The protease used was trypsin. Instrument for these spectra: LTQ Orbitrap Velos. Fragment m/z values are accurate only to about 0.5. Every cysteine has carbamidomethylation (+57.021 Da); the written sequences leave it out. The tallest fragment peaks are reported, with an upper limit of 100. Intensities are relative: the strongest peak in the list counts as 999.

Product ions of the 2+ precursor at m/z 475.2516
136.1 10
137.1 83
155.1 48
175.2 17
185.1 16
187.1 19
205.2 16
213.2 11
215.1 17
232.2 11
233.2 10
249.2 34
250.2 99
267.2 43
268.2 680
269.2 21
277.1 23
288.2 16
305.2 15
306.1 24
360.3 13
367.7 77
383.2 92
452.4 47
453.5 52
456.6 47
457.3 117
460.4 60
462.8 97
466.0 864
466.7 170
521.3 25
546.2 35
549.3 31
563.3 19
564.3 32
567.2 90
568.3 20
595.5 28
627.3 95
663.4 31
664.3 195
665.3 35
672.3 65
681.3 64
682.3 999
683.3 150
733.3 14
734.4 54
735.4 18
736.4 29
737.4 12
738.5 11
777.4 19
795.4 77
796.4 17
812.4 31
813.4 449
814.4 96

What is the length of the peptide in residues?
The peptide is 7 residues long.

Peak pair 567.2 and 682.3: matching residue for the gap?
Taking the difference yields 115.1, in agreement with aspartate (D), residue mass 115.0.

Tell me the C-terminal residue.
Lysine, written K.

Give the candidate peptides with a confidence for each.
K[Label:13C(6)15N(2)]WEDDLK[Label:13C(6)15N(2)] [99%]

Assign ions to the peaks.
y1-H2O = 137.1, y1 = 155.1, y2-H2O = 250.2, y2 = 268.2, b2-NH3 = 306.1, y3 = 383.2, prec-H2O^2 = 466.0, b4-H2O = 549.3, b4 = 567.2, b4 13C = 568.3, y5 = 627.3, b5-H2O = 664.3, b5 = 682.3, b5 13C = 683.3, y6 = 813.4, y6 13C = 814.4

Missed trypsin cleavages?
None present.